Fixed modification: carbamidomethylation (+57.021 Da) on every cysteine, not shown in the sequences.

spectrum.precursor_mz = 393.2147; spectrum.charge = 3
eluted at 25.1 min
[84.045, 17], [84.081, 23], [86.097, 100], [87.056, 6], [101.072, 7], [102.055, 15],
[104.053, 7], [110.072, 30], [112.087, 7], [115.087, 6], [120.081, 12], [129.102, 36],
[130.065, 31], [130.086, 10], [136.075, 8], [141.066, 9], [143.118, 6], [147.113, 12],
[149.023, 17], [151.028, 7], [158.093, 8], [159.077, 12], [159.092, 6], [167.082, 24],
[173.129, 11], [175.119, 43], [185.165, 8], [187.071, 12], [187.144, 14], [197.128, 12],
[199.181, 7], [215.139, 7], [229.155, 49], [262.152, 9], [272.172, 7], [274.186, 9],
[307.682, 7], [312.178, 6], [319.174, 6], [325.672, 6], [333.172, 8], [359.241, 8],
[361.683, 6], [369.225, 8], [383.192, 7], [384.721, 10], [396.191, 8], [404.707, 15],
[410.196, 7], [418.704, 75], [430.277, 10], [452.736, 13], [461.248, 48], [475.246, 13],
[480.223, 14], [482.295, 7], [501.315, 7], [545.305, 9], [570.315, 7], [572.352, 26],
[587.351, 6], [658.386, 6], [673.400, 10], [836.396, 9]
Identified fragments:
m/z 229.16: y2
m/z 187.07: b2
m/z 333.17: b6^2
m/z 361.68: b7^2
m/z 836.40: b8
m/z 418.70: b8^2
m/z 475.25: b9^2
m/z 159.08: a2
m/z 84.08: Imm-K-17
m/z 86.10: Imm-L/I
m/z 87.06: Imm-N
m/z 110.07: Imm-H
First choice: ADKNVHGNIPL (95%)
Modifications: none
Error: -2.4 ppm
Species: Frankia alni
Observed mass: 1176.622 Da
Stretches of unproven order: A1-D2, K3-H6, P10-L11

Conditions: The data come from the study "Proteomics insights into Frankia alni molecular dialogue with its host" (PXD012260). Organism of origin: Frankia alni ACN14a. Peptides were produced with trypsin as the protease. Source instrument: Q Exactive.